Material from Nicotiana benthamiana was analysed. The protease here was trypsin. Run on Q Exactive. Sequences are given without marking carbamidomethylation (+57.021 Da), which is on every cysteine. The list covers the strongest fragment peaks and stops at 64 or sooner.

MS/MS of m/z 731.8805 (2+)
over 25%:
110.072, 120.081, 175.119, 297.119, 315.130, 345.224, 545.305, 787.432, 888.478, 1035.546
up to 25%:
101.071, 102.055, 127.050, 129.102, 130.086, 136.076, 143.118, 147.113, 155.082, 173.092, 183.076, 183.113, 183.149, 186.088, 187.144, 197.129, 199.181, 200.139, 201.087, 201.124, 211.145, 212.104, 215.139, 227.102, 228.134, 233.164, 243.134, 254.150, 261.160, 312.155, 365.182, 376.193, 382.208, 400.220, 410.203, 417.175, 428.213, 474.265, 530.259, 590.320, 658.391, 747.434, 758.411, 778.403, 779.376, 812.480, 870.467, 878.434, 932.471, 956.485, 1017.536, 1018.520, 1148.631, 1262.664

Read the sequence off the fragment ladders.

The 2+ precursor at m/z 731.8805 corresponds to a neutral mass of 1461.746 Da.

y series | from C-terminus | start H2O + H+ (19.018):
y1 175.119: +156.101 = R
y3 345.224: +170.105 = perhaps A + V, or G + L/I (order unknown)
y4 474.265: +129.041 = E
y5 545.305: +71.040 = A
y6 658.391: +113.086 = L/I
y7 787.432: +129.041 = E
y8 888.478: +101.046 = T
y9 1035.546: +147.068 = F
y10 1148.631: +113.085 = L/I
y11 1262.664: +114.033 = N
Subtracting the last y ion from MH+: 200.09 = perhaps A + E (order unknown)

b-ion series, N-terminus onward, starting at 1.007 (a proton):
b2 201.087: +200.080 = perhaps A + E (order unknown)
b3 315.130: +114.043 = N
b4 428.213: +113.083 = L/I

What the steps support is [200.080]NLFTELAE[170.105]R; they leave the rest open. Leu and Ile weigh the same, so both are written L.

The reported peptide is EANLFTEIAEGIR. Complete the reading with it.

Gap 200.080 -> EA (200.080)
Gap 170.105 -> GI (170.106)
Peptide mass: 1461.746 Da (calculated).

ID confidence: 0.99
Peaks accounted for: {"y1": 175.119, "y3": 345.224, "y4": 474.265, "y5": 545.305, "y6": 658.391, "y7": 787.432, "y8": 888.478, "y9": 1035.546, "y10": 1148.631, "y11": 1262.664, "b2": 201.087, "b3": 315.130, "b4": 428.213, "y8-H2O": 870.467, "y9-H2O": 1017.536, "y9-NH3": 1018.520, "b2-H2O": 183.076, "b3-H2O": 297.119, "b4-H2O": 410.203, "a1": 102.055, "a2": 173.092, "a4": 400.220, "internal AN": 186.088, "internal NL-CO": 200.139, "internal EI-CO": 215.139, "internal NL": 228.134, "internal LF-CO": 233.164, "internal EI": 243.134, "internal LF": 261.160, "imm. F": 120.081}